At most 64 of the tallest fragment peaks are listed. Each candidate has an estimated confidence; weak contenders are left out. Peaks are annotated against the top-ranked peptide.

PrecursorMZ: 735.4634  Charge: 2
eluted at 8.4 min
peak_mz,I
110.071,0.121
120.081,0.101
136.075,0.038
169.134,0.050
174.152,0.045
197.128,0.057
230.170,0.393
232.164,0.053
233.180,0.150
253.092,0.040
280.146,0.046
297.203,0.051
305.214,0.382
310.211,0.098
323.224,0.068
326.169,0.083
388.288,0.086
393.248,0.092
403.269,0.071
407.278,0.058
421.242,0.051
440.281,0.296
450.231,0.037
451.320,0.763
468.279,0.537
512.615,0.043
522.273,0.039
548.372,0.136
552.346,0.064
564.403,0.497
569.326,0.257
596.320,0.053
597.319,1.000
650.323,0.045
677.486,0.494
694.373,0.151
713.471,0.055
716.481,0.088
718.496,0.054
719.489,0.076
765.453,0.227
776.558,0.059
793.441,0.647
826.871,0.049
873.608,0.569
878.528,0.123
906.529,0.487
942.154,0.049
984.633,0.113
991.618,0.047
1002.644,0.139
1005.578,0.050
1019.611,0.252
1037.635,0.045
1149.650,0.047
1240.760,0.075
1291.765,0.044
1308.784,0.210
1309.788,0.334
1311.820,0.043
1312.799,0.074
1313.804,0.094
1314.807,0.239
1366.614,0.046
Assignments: 451.320 = y1 +K[TMTpro]; 564.403 = y2 +L; 677.486 = y3 +L; 776.558 = y4 +V; 873.608 = y5 +P; 1002.644 = y6 +E; 468.279 = b1 +[TMTpro]-Y; 597.319 = b2 +E; 694.373 = b3 +P; 793.441 = b4 +V; 906.529 = b5 +L; 1019.611 = b6 +L; 984.633 = y6-18; 440.281 = a1; 569.326 = a2; 878.528 = a5; 991.618 = a6; 169.134 = internal PV-28; 197.128 = internal PV; 310.211 = internal PVL; 326.169 = internal EPV; 136.075 = imm Y; 305.214 = cleaved tag
Peptide call: [TMTpro]-YEPVLLK[TMTpro]
Posterior probability: 99%
Mods: a TMTpro tag on the N-terminus and a TMTpro tag on K7
Elemental formula: C58[13C]14H118N10[15N]4O17
Theoretical neutral mass: 1468.9150 Da
Intensity explained: 66%
Cleavages seen: 6 of 6
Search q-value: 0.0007
Species: Homo sapiens
Neutral mass: 1468.912 Da
Residues whose order the peaks leave open: none

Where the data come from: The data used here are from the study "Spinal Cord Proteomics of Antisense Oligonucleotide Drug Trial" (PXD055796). Species sampled: Homo sapiens. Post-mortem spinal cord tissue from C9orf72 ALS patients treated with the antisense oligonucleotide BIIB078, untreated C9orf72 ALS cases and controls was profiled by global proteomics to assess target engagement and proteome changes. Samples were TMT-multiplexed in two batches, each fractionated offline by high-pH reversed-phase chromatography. Recorded for this sample: run type: fraction series; material: spinal cord tissue; extract: high-pH reversed-phase peptide fraction; fraction: 06. Protease: trypsin. Fragmentation was carried out by HCD, with Orbitrap Astral as the instrument.